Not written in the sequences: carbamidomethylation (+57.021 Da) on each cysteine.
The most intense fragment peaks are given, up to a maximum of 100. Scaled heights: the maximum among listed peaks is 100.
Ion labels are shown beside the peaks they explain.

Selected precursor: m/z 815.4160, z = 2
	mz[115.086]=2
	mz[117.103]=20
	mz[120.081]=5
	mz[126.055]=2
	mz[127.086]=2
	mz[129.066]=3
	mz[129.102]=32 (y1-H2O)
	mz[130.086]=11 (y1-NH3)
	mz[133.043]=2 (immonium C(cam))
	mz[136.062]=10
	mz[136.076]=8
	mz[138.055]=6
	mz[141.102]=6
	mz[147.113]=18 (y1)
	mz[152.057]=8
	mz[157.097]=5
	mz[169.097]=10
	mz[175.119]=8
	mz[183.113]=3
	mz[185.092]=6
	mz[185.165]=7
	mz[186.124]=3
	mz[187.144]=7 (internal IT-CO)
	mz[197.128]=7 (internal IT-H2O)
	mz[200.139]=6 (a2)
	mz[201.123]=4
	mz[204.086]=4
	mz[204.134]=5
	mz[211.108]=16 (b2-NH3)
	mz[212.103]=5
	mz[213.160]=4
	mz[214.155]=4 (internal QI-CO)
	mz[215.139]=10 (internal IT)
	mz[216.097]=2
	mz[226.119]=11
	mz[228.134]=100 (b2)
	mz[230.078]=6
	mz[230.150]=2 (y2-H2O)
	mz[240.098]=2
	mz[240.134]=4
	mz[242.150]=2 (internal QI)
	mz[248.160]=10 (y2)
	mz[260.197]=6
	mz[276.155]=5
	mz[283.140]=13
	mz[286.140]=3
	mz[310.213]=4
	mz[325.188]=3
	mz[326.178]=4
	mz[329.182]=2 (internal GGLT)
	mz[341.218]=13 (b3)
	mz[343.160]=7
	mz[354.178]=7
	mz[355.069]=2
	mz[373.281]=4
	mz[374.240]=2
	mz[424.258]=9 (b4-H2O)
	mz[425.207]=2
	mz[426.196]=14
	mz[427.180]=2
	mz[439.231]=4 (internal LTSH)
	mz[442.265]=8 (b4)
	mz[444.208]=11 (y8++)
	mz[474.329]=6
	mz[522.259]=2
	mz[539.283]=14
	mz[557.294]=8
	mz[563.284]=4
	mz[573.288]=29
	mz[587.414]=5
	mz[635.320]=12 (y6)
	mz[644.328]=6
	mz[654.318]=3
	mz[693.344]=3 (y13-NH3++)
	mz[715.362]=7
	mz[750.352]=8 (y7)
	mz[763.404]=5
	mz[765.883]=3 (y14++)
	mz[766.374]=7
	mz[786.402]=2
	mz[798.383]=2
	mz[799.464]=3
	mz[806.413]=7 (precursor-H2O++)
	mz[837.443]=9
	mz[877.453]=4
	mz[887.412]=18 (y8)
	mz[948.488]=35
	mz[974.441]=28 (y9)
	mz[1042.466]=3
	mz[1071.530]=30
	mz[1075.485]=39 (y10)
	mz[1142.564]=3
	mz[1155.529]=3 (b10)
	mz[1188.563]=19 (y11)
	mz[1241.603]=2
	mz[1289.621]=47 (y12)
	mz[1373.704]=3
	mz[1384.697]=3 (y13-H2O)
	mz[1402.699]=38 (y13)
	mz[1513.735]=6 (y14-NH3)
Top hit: VQITLTSHDCGGLTK (very strong)
Modified residues: only the fixed ones
Monoisotopic mass: 1628.8192 Da
Intensity explained: 54%
Cleavages seen: 12 of 14
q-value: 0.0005
Organism: Mus musculus
Observed mass: 1628.817 Da

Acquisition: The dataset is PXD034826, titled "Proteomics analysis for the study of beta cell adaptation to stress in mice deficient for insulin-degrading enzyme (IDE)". The analysed material came from Mus musculus. Experimental condition: strain: NOD; material: pancreatic islets. Digestion of the proteins employed trypsin. Instrument | timsTOF. Multiply charged fragments may be listed at their singly charged m/z, since the data were charge-deconvoluted.